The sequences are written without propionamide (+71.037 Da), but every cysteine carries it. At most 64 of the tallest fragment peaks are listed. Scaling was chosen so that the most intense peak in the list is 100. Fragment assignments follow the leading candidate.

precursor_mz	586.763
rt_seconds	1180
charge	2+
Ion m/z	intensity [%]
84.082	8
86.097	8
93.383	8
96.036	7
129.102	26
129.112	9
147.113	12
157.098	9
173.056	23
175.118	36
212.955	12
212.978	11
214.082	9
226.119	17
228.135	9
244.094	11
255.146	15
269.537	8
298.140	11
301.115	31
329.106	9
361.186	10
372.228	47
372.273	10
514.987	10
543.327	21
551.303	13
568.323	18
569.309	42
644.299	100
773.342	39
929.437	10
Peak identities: 175.118 y1, 361.186 y3, 644.299 y6, 773.342 y7, 929.437 y9, 173.056 b2, 244.094 b3, 301.115 b4, 129.102 internal GV-CO, 157.098 internal GV, 228.135 internal AGV, 129.112 immonium R
Ranking:
1) N(deam)GAGVEPGEEGR - secure, 98%
Modifications: deamidation on N1
Theoretical neutral mass: 1171.5105 Da
Bond coverage: 7 of 11
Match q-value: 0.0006
Precursor neutral mass: 1171.511 Da
Order taken from the database: N1-G2, P7-E9, E10-G11

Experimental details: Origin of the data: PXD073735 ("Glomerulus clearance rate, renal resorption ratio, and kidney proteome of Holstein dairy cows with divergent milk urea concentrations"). Biological source: Bos taurus. Sample conditions: strain: German Holstein; material: kidney cortex and medulla; medium: total mixed ration, 15% crude protein. Proteolysis was carried out with trypsin. Data acquired on Q Exactive HF.